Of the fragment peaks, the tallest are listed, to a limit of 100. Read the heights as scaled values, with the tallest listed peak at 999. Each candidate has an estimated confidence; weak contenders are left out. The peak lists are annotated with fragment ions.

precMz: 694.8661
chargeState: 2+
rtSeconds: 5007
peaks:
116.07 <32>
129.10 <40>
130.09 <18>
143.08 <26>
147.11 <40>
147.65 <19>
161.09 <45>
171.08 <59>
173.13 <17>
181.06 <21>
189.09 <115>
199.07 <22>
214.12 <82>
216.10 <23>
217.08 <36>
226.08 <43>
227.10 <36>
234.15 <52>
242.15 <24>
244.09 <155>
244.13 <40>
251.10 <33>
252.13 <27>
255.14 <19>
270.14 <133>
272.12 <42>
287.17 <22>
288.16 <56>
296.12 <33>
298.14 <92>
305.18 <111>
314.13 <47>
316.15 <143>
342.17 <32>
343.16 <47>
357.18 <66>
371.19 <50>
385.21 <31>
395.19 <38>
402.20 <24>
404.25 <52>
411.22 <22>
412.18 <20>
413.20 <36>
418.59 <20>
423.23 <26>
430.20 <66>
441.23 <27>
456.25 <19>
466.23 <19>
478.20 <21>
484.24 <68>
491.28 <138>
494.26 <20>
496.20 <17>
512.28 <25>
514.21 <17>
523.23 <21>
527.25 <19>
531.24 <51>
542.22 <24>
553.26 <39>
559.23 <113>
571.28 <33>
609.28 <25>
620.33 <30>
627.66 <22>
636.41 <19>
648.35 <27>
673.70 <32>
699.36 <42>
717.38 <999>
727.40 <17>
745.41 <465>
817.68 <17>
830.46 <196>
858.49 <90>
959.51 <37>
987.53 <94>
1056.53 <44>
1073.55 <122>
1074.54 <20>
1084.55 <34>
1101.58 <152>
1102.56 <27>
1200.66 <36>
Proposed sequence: unassigned

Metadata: Species: Saccharomyces cerevisiae. Sample conditions: material: mitochondria. Proteins were subjected to digestion with trypsin. These spectra were measured on Orbitrap Exploris 480.